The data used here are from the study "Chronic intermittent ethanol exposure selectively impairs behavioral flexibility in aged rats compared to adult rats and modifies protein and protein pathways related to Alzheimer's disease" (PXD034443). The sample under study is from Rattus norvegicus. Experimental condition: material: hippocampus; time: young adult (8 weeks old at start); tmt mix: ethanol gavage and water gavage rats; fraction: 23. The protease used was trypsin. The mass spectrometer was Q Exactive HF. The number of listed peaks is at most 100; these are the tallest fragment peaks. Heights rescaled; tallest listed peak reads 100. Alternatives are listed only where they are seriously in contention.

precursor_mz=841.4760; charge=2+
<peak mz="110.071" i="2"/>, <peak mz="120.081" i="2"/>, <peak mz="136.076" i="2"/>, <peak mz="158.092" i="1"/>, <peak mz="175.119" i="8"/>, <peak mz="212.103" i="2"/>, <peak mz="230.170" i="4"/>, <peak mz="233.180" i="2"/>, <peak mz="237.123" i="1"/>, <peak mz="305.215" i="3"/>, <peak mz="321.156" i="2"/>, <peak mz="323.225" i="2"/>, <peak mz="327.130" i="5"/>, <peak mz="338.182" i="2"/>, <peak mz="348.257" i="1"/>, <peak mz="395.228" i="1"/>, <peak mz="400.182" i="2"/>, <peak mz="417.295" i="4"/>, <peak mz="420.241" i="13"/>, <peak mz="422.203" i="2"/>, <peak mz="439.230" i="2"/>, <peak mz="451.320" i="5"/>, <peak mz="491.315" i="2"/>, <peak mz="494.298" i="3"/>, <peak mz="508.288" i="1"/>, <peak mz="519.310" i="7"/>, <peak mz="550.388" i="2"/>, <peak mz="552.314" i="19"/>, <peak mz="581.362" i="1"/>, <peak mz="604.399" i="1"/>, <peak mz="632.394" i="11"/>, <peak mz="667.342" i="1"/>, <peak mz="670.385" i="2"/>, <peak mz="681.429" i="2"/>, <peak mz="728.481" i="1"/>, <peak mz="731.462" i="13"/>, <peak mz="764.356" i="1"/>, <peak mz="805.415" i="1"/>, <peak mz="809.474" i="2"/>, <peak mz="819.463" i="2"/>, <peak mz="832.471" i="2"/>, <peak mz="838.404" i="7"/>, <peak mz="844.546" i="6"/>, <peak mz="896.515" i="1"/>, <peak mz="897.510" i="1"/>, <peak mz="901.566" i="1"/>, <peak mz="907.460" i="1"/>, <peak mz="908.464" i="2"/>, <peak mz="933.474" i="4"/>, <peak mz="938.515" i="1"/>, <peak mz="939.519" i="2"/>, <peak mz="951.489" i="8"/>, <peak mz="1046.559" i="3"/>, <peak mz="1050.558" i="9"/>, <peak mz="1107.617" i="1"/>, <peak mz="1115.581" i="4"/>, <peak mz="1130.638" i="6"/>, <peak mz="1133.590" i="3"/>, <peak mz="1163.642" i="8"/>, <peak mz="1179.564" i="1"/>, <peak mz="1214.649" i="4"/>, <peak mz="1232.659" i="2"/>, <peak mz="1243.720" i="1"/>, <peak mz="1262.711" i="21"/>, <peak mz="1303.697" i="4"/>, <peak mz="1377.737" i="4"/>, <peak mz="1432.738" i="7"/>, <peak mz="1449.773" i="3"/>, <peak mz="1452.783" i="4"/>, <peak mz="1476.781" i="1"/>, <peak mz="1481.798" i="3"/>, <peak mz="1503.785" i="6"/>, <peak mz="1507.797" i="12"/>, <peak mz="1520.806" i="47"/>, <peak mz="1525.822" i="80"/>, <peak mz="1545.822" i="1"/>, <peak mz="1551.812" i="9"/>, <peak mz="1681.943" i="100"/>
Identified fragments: y1 175.119 | y2 338.182 | y3 439.230 | y4 552.314 | y5 667.342 | y7 838.404 | y8 951.489 | y9 1050.558 | y10 1163.642 | y11 1262.711 | b1 420.241 | b2 519.310 | b3 632.394 | b4 731.462 | b5 844.546 | b6 901.566 | b8 1130.638 | b9 1243.720 | y1-NH3 158.092 | y2-NH3 321.156 | y3-NH3 422.203 | y6-NH3 764.356 | y8-H2O 933.474 | a2 491.315 | a3 604.399 | parent-H2O²⁺ 832.471 | parent 1681.943 | IGND internal 400.182 | imm(Y) 136.076 | tag ion 305.215
Possible identities:
- [+304.2071]-DVIVIGNDITYR | 0.99
Mods: a TMTpro tag on the N-terminus; Formula: C69[13C]7H125N17[15N]2O23; Precursor error: +0.2 ppm; Explained intensity: 51%; Bonds covered: 11 of 11; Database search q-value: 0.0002; Protein match: Acetyl-CoA carboxylase 1 (Acaca, P11497); Taxon: Rattus norvegicus; Neutral mass: 1680.937 Da
Looks chimeric with: [+304.2071]-AYHEQLSVAEITSSC[+57.0215]FEPNSQMVK[+304.2071], 4+, precursor 841.68. Ions: y1 451.320 | y2 550.388 | y3 681.429 | b4 805.415 | y5 896.515 | b6 1046.559 | y7 1107.617 | b7 1133.590 | b8 1232.659 | b9 1303.697 | b10 1432.738 | b11 1545.822